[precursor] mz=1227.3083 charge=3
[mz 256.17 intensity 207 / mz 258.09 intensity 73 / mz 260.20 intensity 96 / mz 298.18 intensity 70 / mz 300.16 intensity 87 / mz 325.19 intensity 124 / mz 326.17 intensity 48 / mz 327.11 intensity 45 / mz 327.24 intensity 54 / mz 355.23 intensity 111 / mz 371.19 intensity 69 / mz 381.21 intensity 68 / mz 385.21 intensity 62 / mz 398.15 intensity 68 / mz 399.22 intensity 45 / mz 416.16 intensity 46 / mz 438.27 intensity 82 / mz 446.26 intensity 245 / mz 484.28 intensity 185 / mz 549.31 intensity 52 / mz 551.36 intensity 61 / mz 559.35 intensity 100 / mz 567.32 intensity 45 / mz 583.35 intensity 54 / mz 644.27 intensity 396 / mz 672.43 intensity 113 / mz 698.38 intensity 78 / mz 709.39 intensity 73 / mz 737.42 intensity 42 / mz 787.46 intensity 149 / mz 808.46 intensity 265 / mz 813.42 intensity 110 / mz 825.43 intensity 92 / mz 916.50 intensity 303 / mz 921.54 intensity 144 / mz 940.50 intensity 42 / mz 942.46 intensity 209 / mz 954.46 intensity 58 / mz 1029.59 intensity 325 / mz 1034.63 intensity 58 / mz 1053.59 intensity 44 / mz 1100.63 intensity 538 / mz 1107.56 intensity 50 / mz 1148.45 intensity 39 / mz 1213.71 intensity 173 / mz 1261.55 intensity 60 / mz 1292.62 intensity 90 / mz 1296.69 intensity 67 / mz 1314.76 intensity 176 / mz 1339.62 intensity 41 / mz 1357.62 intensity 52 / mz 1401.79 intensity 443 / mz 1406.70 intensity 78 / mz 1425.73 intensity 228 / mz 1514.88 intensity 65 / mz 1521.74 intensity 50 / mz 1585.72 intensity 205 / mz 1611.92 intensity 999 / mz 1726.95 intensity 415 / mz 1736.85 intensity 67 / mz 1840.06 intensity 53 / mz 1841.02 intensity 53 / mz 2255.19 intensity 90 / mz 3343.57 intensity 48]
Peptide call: AIAVEPQVLLM(+15.99)DEPC(+57.02)SALDPISTLAIEDLIGELK
Estimated probability: 99%
Alternatives: none in contention
Theoretical neutral mass: 3678.8988 Da; Precursor error: +1.2 ppm; Cleavages seen: 24 of 33; Source protein: Phosphate import ATP-binding protein PstB (pstB, A0ABY3Z2T0); Organism: Streptomyces rimosus; Measured neutral mass: 3678.903 Da
Fragment matches: {"260.20": "y2", "446.26": "y4", "559.35": "y5", "672.43": "y6", "787.46": "y7", "916.50": "y8", "1029.59": "y9", "1100.63": "y10", "1213.71": "y11", "1314.76": "y12", "1401.79": "y13", "1514.88": "y14", "1611.92": "y15", "1726.95": "y16", "1840.06": "y17", "2255.19": "y21", "256.17": "b3", "355.23": "b4", "484.28": "b5", "709.39": "b7", "808.46": "b8", "921.54": "b9", "1034.63": "b10", "1296.69": "b12", "1425.73": "b13", "327.24": "a4", "258.09": "internal-PC(+57.02)", "298.18": "internal-PIS", "300.16": "internal-AVE", "325.19": "internal-PQV", "399.22": "internal-PIST", "416.16": "internal-PC(+57.02)SA", "438.27": "internal-PQVL", "551.36": "internal-PQVLL", "583.35": "internal-PISTLA", "644.27": "internal-PC(+57.02)SALD"}

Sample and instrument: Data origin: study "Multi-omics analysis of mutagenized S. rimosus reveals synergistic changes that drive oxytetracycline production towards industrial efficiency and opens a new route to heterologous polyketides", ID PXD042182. Organism(s): Streptomyces rimosus subsp. rimosus. Sample details: material: cells. The proteins were cleaved with trypsin. Acquired on Q Exactive HF. Charge deconvolution was applied to those fragments whose charge was readable.